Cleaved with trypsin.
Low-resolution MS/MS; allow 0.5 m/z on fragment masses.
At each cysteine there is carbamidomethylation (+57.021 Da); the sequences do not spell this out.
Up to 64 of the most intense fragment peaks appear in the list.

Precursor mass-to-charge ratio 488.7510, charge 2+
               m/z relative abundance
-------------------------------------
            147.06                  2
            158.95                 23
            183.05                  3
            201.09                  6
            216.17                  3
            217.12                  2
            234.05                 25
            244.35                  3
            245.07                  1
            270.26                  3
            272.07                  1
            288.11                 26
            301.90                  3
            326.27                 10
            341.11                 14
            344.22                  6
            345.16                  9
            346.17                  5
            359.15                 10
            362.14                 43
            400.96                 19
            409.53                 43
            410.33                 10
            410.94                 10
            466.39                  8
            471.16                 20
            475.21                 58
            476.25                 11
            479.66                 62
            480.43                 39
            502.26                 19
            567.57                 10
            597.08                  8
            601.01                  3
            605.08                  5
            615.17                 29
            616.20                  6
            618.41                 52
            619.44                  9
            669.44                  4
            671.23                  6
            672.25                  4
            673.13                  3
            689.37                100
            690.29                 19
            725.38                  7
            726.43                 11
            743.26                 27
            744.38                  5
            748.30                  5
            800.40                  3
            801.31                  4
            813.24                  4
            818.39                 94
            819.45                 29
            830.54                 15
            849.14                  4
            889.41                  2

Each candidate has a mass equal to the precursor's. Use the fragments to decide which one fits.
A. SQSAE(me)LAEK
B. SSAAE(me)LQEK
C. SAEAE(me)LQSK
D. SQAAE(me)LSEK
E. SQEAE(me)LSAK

Best fit: C

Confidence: high, 90%
Matched peaks: 147.06 = y1, 158.95 = b2, 216.17 = y2-H2O, 234.05 = y2, 270.26 = b3-H2O, 288.11 = b3, 341.11 = b4-H2O, 344.22 = y3-H2O, 345.16 = y3-NH3 or y6++, 359.15 = b4, 362.14 = y3, 409.53 = y7++, 475.21 = y4, 476.25 = y4 13C, 479.66 = prec-H2O++, 502.26 = b5, 615.17 = b6, 616.20 = b6 13C, 618.41 = y5, 619.44 = y5 13C, 671.23 = y6-H2O, 689.37 = y6, 690.29 = y6 13C, 725.38 = b7-H2O, 726.43 = b7-NH3, 743.26 = b7, 744.38 = b7 13C, 800.40 = y7-H2O, 801.31 = y7-NH3, 813.24 = b8-NH3, 818.39 = y7, 819.45 = y7 13C, 830.54 = b8, 889.41 = y8